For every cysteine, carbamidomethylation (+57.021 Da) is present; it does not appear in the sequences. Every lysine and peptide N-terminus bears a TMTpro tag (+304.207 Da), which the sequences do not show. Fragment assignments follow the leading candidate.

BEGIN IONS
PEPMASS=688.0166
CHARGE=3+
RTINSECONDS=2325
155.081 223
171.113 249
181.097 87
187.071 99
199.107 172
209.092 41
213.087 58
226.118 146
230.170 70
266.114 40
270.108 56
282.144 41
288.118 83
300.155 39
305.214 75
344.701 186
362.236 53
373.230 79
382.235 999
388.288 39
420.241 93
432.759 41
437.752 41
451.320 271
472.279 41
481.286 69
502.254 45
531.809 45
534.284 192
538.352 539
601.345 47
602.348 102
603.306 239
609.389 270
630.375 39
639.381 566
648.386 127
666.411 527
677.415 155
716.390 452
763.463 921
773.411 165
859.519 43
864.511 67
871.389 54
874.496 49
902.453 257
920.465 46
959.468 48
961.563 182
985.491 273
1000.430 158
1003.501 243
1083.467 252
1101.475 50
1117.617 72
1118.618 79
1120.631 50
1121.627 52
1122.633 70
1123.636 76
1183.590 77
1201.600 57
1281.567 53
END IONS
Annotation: 451.320 is y1, 538.352 is y2, 609.389 is y3, 666.411 is y4, 763.463 is y5, 382.235 is y5++, 864.511 is y6, 432.759 is y6++, 961.563 is y7, 481.286 is y7++, 531.809 is y8++, 362.236 is b1, 534.284 is b3, 871.389 is b6, 1000.430 is b7, 1101.475 is b8, 373.230 is y5-H2O++, 472.279 is y7-H2O++, 603.306 is b4-H3PO4, 716.390 is b5-H3PO4, 773.411 is b6-H3PO4, 902.453 is b7-H3PO4, 1003.501 is b8-H3PO4, 1083.467 is b8-H2O, 1201.600 is b10-H3PO4, 1281.567 is b10-H2O, 155.081 is internal PG, 171.113 is internal IG, 181.097 is internal TP-H2O, 187.071 is internal GE, 199.107 is internal TP, 226.118 is internal PGA, 270.108 is internal GET-H2O, 282.144 is internal IGE-H2O, 288.118 is internal GET, 300.155 is internal IGE, 305.214 is cleaved tag
Matches: {"GGDS[+79.9663]IGETPTPGASK": "firm, 99%"}
Monoisotopic mass: 2061.0277 Da; Mass error: +0.2 ppm; Matched intensity: 74%; Protein match: Splicing factor 3B subunit 1 (SF3B1, O75533); Organism: Homo sapiens; Observed mass: 2061.028 Da; Order not fixed by the main ion series: G2-D3, S4-G6

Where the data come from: Source organism: Homo sapiens. Conditions of this sample: run type: fraction series; extract: Fe-NTA phosphopeptide enrichment; fraction: 11. Protease used: trypsin. Tandem mass spectra were obtained on Orbitrap Ascend by means of HCD fragmentation.